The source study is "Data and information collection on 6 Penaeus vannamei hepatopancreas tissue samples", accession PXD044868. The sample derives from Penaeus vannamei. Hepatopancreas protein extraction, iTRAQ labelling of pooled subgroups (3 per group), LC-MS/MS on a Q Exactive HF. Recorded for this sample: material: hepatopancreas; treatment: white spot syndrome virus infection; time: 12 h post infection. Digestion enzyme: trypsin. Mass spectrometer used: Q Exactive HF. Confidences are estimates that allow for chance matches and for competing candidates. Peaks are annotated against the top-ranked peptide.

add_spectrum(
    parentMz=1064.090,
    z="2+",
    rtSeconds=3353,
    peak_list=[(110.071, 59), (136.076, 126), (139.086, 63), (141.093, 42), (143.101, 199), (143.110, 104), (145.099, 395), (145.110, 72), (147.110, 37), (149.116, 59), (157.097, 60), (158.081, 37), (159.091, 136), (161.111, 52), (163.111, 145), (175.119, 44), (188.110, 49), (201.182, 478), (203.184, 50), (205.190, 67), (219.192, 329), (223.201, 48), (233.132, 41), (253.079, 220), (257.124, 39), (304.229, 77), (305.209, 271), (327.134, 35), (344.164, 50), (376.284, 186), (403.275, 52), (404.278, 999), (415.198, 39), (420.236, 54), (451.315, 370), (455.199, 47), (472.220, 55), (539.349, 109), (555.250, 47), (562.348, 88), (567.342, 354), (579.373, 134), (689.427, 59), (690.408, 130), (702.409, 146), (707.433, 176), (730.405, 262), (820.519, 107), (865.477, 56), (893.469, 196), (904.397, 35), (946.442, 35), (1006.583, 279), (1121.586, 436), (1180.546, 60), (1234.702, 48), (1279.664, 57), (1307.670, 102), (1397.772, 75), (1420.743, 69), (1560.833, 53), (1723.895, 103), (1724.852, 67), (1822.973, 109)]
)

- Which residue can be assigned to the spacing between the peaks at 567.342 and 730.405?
  They sit 163.063 apart, and that matches tyrosine (Y) (residue mass 163.063).

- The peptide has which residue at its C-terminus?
  Residue: lysine (K).

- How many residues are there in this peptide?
  11 amino acid residues.

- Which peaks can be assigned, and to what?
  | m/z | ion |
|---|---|
| 136.076 | immonium Y |
| 159.091 | immonium W |
| 257.124 | int QQ |
| 305.209 | whole tag |
| 327.134 | int YY |
| 376.284 | a1 |
| 404.278 | b1 |
| 415.198 | int LDW |
| 451.315 | y1 |
| 539.349 | a2 |
| 562.348 | y2-NH3 |
| 567.342 | b2 |
| 579.373 | y2 |
| 689.427 | y3-H2O |
| 690.408 | y3-NH3 |
| 702.409 | a3 |
| 707.433 | y3 |
| 730.405 | b3 |
| 820.519 | y4 |
| 865.477 | a4 |
| 893.469 | b4 |
| 1006.583 | y5 |
| 1121.586 | b6 |
| 1234.702 | y7 |
| 1279.664 | a7 |
| 1307.670 | b7 |
| 1397.772 | y8 |
| 1420.743 | b8 |
| 1560.833 | y9 |
| 1723.895 | y10 |

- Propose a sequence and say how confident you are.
  [iTRAQ8plex]-VYYYLDWIQQK[iTRAQ8plex]
ID confidence: 0.99

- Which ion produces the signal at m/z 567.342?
  Peak m/z 567.342 -> b2: the first 2 residues (VY), charge 1+.